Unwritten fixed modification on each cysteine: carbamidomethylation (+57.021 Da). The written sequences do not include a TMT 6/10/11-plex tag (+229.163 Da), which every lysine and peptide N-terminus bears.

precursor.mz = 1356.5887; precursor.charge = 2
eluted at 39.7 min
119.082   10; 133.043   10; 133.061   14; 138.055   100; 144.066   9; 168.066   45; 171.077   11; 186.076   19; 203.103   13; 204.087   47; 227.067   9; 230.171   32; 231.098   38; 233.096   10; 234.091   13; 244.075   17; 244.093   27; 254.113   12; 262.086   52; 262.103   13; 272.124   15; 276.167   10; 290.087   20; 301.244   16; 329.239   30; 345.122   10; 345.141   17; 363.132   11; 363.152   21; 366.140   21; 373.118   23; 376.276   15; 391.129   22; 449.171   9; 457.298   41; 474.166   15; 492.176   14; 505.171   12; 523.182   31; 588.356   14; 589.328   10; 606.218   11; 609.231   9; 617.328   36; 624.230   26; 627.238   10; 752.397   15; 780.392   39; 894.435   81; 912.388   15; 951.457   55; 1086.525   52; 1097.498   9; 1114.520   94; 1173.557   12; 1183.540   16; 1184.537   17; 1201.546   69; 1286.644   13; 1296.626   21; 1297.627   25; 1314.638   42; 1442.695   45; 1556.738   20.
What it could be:
- VQCYNGYSLQNGQDTMTCTEN | secure, 99%
Calculated monoisotopic mass: 2711.1465 Da; Error: +6.0 ppm; Bonds covered: 16 of 20; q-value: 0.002; Measured neutral mass: 2711.163 Da; Cleavage: one end was not made by the enzyme; Order not fixed by the main ion series: G12-M16
Fragment matches:
- 133.061: y1
- 262.103: y2
- 363.152: y3
- 523.182: y4
- 624.230: y5
- 329.239: b1
- 457.298: b2
- 617.328: b3
- 780.392: b4
- 894.435: b5
- 951.457: b6
- 1114.520: b7
- 1201.546: b8
- 1314.638: b9
- 1442.695: b10
- 1556.738: b11
- 244.093: y2-H2O
- 345.141: y3-H2O
- 505.171: y4-H2O
- 606.218: y5-H2O
- 1097.498: b7-NH3
- 1183.540: b8-H2O
- 1184.537: b8-NH3
- 1296.626: b9-H2O
- 301.244: a1
- 589.328: a3
- 752.397: a4
- 1086.525: a7
- 1173.557: a8
- 1286.644: a9
- 203.103: internal TE-CO
- 231.098: internal TE
- 233.096: internal TM
- 234.091: internal TC-CO
- 244.075: internal TC-H2O
- 262.086: internal TC
- 345.122: internal TCT-H2O
- 363.132: internal TCT
- 373.118: internal CTE-H2O
- 391.129: internal CTE
- 449.171: internal DTMT
- 492.176: internal TCTE
- 133.043: immonium C(cam)
- 230.171: tag ion
- 1297.627: b9-H2O iso1

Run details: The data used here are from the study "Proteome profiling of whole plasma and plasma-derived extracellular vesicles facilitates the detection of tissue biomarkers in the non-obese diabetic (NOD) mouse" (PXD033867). Sample source (organism): Mus musculus. Recorded for this sample: strain: NOD; fraction: HiRIEF fraction 02. The proteins were cleaved with trypsin. Instrument: Q Exactive HF, HCD.